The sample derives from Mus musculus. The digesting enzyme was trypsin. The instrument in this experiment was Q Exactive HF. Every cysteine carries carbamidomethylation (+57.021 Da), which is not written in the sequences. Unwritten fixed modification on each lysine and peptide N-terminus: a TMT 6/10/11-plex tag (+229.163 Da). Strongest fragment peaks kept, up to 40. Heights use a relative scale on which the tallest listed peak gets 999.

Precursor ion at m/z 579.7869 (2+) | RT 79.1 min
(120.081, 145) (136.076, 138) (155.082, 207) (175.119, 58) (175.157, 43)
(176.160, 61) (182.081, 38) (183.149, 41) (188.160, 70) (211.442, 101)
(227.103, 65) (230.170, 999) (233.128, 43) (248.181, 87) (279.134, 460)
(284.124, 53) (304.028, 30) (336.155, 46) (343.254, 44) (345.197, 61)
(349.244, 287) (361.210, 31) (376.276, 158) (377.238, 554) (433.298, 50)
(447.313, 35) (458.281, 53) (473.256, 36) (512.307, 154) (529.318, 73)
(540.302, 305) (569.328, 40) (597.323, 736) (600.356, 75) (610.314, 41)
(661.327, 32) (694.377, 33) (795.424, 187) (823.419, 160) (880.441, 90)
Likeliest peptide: FYGPEGPY - 99%
Formula: C54[13C]4H76N9[15N]O15; Monoisotopic mass: 1157.5596 Da; Precursor mass error: -0.3 ppm; Backbone bonds with an ion: 7 of 7; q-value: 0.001; Protein match: Membrane-associated progesterone receptor component 1 (Pgrmc1, O55022); Location: 106-113; Peptide ends: one end was not made by the enzyme; Order not fixed by the main ion series: none
Labelled peaks: Imm-F 120.08, Imm-Y 136.08, internal-GP 155.08, y1+ 182.08, internal-PE 227.10, whole tag 230.17, y2+ 279.13, internal-GPE 284.12, y3+ 336.16, a1+ 349.24, b1+ 377.24, a2+ 512.31, b2+ 540.30, a3+ 569.33, b3+ 597.32, b4+ 694.38, a5+ 795.42, b5+ 823.42, b6+ 880.44